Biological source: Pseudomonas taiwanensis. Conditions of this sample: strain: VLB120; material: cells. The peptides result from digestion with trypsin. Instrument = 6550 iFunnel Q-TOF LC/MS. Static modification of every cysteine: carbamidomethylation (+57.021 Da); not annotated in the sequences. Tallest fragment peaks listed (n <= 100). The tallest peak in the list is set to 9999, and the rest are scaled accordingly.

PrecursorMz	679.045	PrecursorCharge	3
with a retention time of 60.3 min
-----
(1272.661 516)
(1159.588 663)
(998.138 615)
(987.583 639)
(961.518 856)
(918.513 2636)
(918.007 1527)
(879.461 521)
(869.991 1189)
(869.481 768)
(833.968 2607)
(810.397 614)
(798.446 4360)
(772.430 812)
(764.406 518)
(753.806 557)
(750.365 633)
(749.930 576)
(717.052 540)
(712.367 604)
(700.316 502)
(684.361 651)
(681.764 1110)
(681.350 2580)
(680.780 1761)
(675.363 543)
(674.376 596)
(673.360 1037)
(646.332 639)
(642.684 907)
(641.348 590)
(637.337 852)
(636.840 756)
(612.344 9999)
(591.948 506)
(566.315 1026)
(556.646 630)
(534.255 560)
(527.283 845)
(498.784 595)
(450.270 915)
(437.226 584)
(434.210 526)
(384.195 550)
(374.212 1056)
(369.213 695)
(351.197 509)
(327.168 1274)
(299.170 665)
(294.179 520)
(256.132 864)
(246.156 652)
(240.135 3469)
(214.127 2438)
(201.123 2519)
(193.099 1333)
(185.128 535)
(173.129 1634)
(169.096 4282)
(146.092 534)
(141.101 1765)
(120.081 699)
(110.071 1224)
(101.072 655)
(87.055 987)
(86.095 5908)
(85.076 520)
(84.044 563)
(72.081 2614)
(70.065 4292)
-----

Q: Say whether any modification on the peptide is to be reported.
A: No modifications to list.

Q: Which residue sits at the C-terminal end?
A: Arginine (R)

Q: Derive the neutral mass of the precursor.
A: Mass (neutral) 2034.113 Da, computed as (m/z − 1.00728) × 3.

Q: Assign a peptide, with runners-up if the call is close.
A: ISPAAPLILSYHVALDQAR (prob. 99%)

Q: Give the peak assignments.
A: immonium P at 70.07, immonium V at 72.08, immonium Q-NH3 at 84.04, immonium L/I at 86.10, immonium Q at 101.07, immonium H at 110.07, a2 at 173.13, b2 at 201.12, int PAA at 240.14, y2 at 246.16, int SPAA at 327.17, b4-H2O at 351.20, b4 at 369.21, y3 at 374.21, int PAAPL at 450.27, y17+++ at 612.34, y11++ at 636.84, y11++ iso1 at 637.34, y6 at 673.36, y13++ at 749.93, y7 at 772.43, y14++ at 798.45, y15++ at 833.97, y16++ at 869.48, y17++ at 918.01, y17++ iso1 at 918.51, y18++ at 961.52, y10 at 1159.59, y11 at 1272.66